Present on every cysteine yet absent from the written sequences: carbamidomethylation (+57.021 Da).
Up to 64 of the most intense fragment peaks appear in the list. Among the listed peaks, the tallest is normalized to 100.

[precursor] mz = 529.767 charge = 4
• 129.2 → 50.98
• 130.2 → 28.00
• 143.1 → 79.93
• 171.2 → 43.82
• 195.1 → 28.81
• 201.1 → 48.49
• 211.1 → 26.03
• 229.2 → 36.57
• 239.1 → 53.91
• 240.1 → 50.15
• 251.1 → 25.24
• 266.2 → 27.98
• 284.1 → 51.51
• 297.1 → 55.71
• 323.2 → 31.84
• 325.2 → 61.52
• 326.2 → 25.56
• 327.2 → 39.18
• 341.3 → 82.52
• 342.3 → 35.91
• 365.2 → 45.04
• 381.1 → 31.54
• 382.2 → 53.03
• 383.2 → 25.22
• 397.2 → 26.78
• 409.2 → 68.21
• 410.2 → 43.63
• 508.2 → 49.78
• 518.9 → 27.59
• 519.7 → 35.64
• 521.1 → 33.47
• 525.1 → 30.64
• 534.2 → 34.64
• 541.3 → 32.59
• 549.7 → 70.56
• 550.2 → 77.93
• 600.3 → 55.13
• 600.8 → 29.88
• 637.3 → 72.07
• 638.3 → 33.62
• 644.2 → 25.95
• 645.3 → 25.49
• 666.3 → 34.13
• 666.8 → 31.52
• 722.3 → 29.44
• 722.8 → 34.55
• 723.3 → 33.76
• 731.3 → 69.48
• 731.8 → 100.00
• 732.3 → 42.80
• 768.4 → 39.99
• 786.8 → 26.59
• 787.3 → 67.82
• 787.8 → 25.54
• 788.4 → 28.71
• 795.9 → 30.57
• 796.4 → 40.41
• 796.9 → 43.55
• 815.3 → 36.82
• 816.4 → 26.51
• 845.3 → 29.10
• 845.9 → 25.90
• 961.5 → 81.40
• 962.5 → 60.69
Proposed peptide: QQGIVEMMTHGLEQHLHK, probability 0.99
Modifications: none
Molecular formula: C90H146N28O27S2
Calculated mass: 2115.0354 Da
Explained intensity: 26%
Cleavages seen: 10 of 17
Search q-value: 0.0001
Source protein: Co-chaperone DjlA N-terminal domain-containing protein (Tery_1040, Q117B2)
Location: 145-162
Protein's organism: Trichodesmium erythraeum
Residues whose order the peaks leave open: Q1-I4, G11-Q14, H17-K18
Peak assignments:
• 129.2 → 50.98 "?"
• 130.2 → 28.00 "?"
• 143.1 → 79.93 "?"
• 171.2 → 43.82 "?"
• 195.1 → 28.81 "?"
• 201.1 → 48.49 "?"
• 211.1 → 26.03 "?"
• 229.2 → 36.57 "a2"
• 239.1 → 53.91 "?"
• 240.1 → 50.15 "?"
• 251.1 → 25.24 "?"
• 266.2 → 27.98 "y2-H2O"
• 284.1 → 51.51 "y2"
• 297.1 → 55.71 "?"
• 323.2 → 31.84 "?"
• 325.2 → 61.52 "?"
• 326.2 → 25.56 "?"
• 327.2 → 39.18 "?"
• 341.3 → 82.52 "?"
• 342.3 → 35.91 "?"
• 365.2 → 45.04 "?"
• 381.1 → 31.54 "?"
• 382.2 → 53.03 "?"
• 383.2 → 25.22 "?"
• 397.2 → 26.78 "y3"
• 409.2 → 68.21 "?"
• 410.2 → 43.63 "?"
• 508.2 → 49.78 "?"
• 518.9 → 27.59 "?"
• 519.7 → 35.64 "?"
• 521.1 → 33.47 "?"
• 525.1 → 30.64 "?"
• 534.2 → 34.64 "y4"
• 541.3 → 32.59 "?"
• 549.7 → 70.56 "?"
• 550.2 → 77.93 "y9^2+"
• 600.3 → 55.13 "y10^2+"
• 600.8 → 29.88 "?"
• 637.3 → 72.07 "?"
• 638.3 → 33.62 "?"
• 644.2 → 25.95 "y5-H2O"
• 645.3 → 25.49 "?"
• 666.3 → 34.13 "y11^2+"
• 666.8 → 31.52 "?"
• 722.3 → 29.44 "y12-H2O^2+"
• 722.8 → 34.55 "?"
• 723.3 → 33.76 "?"
• 731.3 → 69.48 "?"
• 731.8 → 100.00 "y12^2+"
• 732.3 → 42.80 "?"
• 768.4 → 39.99 "?"
• 786.8 → 26.59 "?"
• 787.3 → 67.82 "?"
• 787.8 → 25.54 "?"
• 788.4 → 28.71 "?"
• 795.9 → 30.57 "y13^2+"
• 796.4 → 40.41 "?"
• 796.9 → 43.55 "?"
• 815.3 → 36.82 "?"
• 816.4 → 26.51 "?"
• 845.3 → 29.10 "y14^2+"
• 845.9 → 25.90 "?"
• 961.5 → 81.40 "y8"
• 962.5 → 60.69 "y8 M+1"

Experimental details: Sampled organism(s): Trichodesmium erythraeum IMS101. Enzyme: trypsin. Spectrometer: Orbitrap Fusion. Fragment m/z values are accurate only to about 0.5.